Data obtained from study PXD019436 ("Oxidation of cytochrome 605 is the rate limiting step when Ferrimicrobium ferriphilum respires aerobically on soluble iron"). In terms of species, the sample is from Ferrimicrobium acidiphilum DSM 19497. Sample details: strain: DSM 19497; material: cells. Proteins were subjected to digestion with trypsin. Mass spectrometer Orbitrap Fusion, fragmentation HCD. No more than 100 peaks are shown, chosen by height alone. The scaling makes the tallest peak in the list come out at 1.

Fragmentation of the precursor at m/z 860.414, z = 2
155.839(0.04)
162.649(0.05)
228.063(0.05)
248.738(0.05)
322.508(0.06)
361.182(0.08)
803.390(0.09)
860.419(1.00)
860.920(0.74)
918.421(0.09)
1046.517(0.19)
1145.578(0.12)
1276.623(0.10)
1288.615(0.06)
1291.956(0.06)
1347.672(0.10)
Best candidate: SGEVAMVKDVLDDGER
Posterior probability: 90%
Other possibilities: none
PTMs: none
Molecular formula: C70H118N20O28S
Calculated monoisotopic mass: 1718.8145 Da
Intensity explained: 87%
Source protein: AAA ATPase forming ring-shaped complexes (mpa, A0A0D8FXC0)
Residues: 150-165
Protein's organism: Ferrimicrobium acidiphilum
Observed mass: 1718.813 Da
Stretches of unproven order: S1-V4, V10-D13, G14-R16
Ion assignments: y_3 = 361.182, y_7 = 803.390, prec^2 = 860.419, prec^2+i = 860.920, y_8 = 918.421, y_9 = 1046.517, y_10 = 1145.578, y_11 = 1276.623, y_12 = 1347.672